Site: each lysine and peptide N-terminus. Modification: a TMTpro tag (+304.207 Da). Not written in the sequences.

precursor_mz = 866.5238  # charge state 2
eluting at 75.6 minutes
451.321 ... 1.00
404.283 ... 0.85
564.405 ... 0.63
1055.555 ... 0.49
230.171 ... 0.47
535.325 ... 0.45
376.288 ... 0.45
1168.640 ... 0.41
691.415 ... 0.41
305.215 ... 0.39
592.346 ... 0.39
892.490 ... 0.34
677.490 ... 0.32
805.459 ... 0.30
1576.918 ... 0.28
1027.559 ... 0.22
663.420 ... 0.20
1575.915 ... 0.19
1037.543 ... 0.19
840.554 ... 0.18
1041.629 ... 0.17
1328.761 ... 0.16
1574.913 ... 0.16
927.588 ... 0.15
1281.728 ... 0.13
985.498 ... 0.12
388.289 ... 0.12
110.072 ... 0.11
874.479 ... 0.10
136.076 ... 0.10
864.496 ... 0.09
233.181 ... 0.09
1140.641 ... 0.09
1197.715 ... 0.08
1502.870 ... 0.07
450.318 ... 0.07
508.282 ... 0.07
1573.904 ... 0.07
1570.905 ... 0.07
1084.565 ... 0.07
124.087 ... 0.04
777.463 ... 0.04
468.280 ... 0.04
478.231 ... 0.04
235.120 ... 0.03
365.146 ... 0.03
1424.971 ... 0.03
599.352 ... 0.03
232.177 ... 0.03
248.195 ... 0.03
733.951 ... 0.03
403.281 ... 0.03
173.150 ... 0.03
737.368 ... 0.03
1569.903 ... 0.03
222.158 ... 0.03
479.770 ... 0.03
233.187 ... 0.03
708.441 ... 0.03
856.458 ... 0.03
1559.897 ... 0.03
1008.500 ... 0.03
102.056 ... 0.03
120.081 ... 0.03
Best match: VMGVNSYILK
Confidence: confident, 99%
Modifications: only the fixed ones | Molecular formula: C67[13C]14H136N14[15N]4O20S | Calculated mass: 1731.0250 Da | Error: +4.6 ppm | Explained intensity: 76% | Backbone bonds with an ion: 9 of 9 | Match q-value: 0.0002 | From protein: Ubiquinol-cytochrome c reductase complex assembly factor 1 (Uqcc1, Q9CWU6) | Location: 185-194 | Observed mass: 1731.033 Da | Order not shown by the fragments: none
Interpreted peaks:
ion	m/z
y1	451.32
b1	404.28
y2	564.41
b7	1055.56
b2	535.33
a1	376.29
b8	1168.64
b4	691.42
intact tag	305.22
b3	592.35
b6	892.49
y3	677.49
b5	805.46
a7	1027.56
a4	663.42
b7-H2O	1037.54
y4	840.55
y6	1041.63
y9	1328.76
y5	927.59
b9	1281.73
b6-H2O	874.48
immonium Y	136.08
a6	864.50
a8	1140.64
y8	1197.72
a5	777.46
NSYI internal	478.23
NSY internal	365.15

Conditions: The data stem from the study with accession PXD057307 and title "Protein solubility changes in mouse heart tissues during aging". Origin (species): Mus musculus. Proteolysis: trypsin. Fragmentation: HCD; instrument: Q Exactive HF.